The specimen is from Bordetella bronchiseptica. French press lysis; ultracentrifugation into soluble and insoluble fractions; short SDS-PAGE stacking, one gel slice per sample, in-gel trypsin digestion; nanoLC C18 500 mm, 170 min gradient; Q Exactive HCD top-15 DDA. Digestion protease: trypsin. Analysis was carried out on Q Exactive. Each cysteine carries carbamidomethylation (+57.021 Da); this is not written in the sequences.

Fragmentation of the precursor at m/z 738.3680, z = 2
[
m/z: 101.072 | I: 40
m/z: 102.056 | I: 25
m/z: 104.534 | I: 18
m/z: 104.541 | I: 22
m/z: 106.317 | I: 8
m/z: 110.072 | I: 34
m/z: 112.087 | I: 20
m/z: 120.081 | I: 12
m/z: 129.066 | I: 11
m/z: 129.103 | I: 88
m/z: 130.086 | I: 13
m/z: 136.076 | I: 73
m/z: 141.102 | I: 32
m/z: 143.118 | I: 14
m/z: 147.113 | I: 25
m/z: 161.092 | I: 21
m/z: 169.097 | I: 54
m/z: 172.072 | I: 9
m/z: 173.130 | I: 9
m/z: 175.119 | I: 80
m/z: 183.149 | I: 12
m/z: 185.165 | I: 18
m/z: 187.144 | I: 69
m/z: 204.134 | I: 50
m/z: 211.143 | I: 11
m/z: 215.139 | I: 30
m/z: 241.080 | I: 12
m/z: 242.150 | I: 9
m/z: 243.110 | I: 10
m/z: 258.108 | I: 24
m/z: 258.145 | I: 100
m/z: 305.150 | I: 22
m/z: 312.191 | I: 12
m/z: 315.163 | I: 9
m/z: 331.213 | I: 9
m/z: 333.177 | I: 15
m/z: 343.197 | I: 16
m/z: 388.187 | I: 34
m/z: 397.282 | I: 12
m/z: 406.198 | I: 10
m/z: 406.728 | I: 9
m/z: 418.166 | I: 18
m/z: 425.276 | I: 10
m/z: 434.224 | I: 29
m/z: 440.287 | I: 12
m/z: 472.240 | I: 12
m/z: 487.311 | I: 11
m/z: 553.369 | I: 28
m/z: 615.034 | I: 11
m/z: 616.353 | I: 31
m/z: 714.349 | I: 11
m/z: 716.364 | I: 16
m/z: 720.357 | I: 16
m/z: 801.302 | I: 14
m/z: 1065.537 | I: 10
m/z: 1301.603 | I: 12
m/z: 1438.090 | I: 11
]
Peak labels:
101.072  imm(Q)
102.056  imm(E)
112.087  imm(R-NH3)
175.119  y1
187.144  a2
215.139  b2
343.197  b3
472.240  b4
487.311  y4
616.353  y5
714.349  y6-NH3
1301.603  b11
Sequences that fit:
1) TLQELCDEGVRR (confident)
PTMs: only the fixed ones
Monoisotopic mass: 1474.7198 Da
Matched intensity: 26%
Bonds covered: 6 of 11
Protein: Fumarate hydratase class I (L490_3902, A0ABR4RAP3)
Observed mass: 1474.721 Da